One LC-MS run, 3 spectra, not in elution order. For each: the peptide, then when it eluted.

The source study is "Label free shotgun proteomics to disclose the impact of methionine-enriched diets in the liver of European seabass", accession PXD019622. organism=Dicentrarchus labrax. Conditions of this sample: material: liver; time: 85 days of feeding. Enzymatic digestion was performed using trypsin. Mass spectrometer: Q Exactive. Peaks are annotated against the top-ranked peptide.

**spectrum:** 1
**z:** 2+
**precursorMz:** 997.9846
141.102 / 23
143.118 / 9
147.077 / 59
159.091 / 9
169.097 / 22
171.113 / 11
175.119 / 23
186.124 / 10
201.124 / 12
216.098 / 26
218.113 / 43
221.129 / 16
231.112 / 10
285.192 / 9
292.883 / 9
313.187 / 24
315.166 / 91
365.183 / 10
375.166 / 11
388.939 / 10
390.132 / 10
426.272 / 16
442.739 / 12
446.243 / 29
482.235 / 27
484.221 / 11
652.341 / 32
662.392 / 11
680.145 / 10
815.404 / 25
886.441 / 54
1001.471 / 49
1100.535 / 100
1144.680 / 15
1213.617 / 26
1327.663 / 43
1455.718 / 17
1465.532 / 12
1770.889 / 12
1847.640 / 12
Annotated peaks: int(GI-CO) at 143.12, int(GI) at 171.11, y1 at 175.12, a2 at 221.13, b2-H2O at 231.11, int(GIGS) at 315.17, b4-H2O at 375.17, y4 at 482.24, y6 at 652.34, y7 at 815.40, y8 at 886.44, y9 at 1001.47, y10 at 1100.54, y11 at 1213.62, y12 at 1327.66, y13 at 1455.72
Peptide: FTSGFQNIVDAYGIGSYR
Assignment confidence: secure, 99%
Elution time: 128.6 minutes

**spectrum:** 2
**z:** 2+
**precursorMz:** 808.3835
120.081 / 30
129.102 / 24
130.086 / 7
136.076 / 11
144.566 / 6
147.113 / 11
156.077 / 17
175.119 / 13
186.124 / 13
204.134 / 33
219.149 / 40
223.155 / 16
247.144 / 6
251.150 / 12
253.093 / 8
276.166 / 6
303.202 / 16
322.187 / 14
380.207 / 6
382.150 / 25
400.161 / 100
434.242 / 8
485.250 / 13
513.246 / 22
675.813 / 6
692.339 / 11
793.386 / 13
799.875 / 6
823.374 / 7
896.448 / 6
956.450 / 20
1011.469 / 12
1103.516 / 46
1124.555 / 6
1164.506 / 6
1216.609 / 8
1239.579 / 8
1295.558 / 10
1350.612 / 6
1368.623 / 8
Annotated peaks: Imm-F at 120.08, y1-H2O at 129.10, y1-NH3 at 130.09, Imm-Y at 136.08, y1 at 147.11, y2-H2O at 186.12, y2 at 204.13, int(HI-CO) at 223.16, int(HI) at 251.15, int(DH) at 253.09, y3 at 303.20, b3-H2O at 382.15, b3 at 400.16, y4 at 434.24, a4 at 485.25, b4 at 513.25, y7 at 692.34, y8 at 793.39, precursor-NH3++ at 799.88, b6 at 823.37, y9 at 956.45, y10 at 1103.52, b10-H2O at 1164.51, y11 at 1216.61, b11-H2O at 1295.56
Peptide: FDHIFYTGNSMVGK
Assignment confidence: secure, 99%
Elution time: 71.5 minutes

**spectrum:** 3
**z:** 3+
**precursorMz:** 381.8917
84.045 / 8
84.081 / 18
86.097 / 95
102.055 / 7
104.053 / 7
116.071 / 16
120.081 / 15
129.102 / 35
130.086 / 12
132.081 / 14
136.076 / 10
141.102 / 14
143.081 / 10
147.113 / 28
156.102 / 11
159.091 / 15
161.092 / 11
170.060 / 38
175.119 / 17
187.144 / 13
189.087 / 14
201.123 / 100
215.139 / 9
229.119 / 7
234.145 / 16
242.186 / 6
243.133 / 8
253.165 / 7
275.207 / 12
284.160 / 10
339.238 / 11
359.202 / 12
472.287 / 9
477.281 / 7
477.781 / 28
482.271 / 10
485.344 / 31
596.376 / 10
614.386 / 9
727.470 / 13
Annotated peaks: Imm-E-H2O at 84.05, Imm-K-NH3 at 84.08, Imm-L/I at 86.10, Imm-E at 102.06, y1-H2O at 129.10, y1-NH3 at 130.09, y1 at 147.11, int(ST-CO) at 161.09, int(TL-CO) at 187.14, int(ST) at 189.09, a2 at 201.12, int(TL) at 215.14, b2 at 229.12, int(LK) at 242.19, int(LE) at 243.13, y2 at 275.21, int(PLK) at 339.24, y4 at 485.34, y5-H2O at 596.38, y5 at 614.39, y6 at 727.47
Peptide: DISTLEPLKK
Assignment confidence: secure, 99%
Elution time: 50.6 minutes